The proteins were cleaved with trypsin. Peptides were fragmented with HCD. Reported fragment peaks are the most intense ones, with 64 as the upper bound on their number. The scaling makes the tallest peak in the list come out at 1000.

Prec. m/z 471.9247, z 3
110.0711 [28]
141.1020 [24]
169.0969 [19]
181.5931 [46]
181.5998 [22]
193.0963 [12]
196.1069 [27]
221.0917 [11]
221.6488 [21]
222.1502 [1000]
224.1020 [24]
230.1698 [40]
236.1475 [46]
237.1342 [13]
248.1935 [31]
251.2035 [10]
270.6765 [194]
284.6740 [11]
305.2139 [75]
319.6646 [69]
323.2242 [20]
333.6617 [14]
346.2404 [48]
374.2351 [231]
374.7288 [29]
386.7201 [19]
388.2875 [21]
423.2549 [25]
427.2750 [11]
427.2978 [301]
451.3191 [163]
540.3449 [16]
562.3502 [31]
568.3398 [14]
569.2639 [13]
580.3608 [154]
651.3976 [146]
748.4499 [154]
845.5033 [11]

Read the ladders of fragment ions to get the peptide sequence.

A precursor at m/z 471.9247 with charge 3+ means a neutral mass of 1412.752 Da.

y-ion ladder, read starting at the C-terminus, from H2O plus a proton (19.018):
y1 451.3191: +432.3013 = K(+304.21)
y2 580.3608: +129.0417 = E
y3 651.3976: +71.0368 = A
y4 748.4499: +97.0523 = P
y5 845.5033: +97.0534 = P
What is left from the last y ion to MH+: 568.26 = residues left unassigned

These singly charged ions give only part of the sequence: <568.26>PPAEK[TMTpro].

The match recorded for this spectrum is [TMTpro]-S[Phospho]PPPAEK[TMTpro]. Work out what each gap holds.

568.26: [TMTpro]-S[Phospho]P, 568.258 by calculation
Total: 1412.756 Da calculated, 1412.752 Da from the precursor.

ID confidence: secure, 99%
Fragment annotation:
y1	451.32
y2	580.36
y4	748.45
y3	651.40
cleaved tag	305.21
y2-H2O	562.35
y4++	374.73
y5++	423.25
b3-H3PO4	568.34
b2	569.26
y5	845.50